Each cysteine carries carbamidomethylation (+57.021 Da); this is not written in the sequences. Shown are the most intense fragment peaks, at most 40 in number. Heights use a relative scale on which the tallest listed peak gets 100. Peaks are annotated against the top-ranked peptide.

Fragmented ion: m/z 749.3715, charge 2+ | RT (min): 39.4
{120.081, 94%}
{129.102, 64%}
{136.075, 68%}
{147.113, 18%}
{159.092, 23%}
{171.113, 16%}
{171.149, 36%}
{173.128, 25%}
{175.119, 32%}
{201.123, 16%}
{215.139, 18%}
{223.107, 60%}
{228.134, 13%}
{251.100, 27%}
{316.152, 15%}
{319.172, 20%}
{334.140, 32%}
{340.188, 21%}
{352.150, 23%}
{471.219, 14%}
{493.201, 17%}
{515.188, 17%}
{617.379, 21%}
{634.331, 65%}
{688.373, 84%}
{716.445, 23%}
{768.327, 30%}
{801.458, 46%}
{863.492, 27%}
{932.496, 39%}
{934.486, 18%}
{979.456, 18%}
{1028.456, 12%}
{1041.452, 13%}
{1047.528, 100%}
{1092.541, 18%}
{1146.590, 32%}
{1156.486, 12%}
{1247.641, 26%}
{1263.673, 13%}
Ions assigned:
| m/z | ion |
|---|---|
| 175.119 | y1 +R |
| 319.172 | y3 +GS |
| 688.373 | y7 |
| 801.458 | y8 +L |
| 932.496 | y9 +M |
| 1047.528 | y10 +D |
| 1146.590 | y11 +V |
| 1247.641 | y12 +T |
| 251.100 | b2 +SY |
| 352.150 | b3 +T |
| 334.140 | b3-H2O |
| 223.107 | a2 |
| 171.113 | internal LG |
| 173.128 | internal TV-CO |
| 201.123 | internal TV |
| 316.152 | internal TVD |
| 136.075 | imm. Y |
Possible identities: {"SYTVDMLGNVVGSR": "secure, 99%"}
Modified residues: none; Calculated monoisotopic mass: 1496.7293 Da; Precursor mass error: -0.6 ppm; Bond coverage: 8 of 13; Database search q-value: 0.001; Stretches of unproven order: S1-Y2, G8-V11, G12-S13

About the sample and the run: The peptides result from digestion with trypsin. The mass spectrometer used was Q Exactive HF, with HCD as the fragmentation method.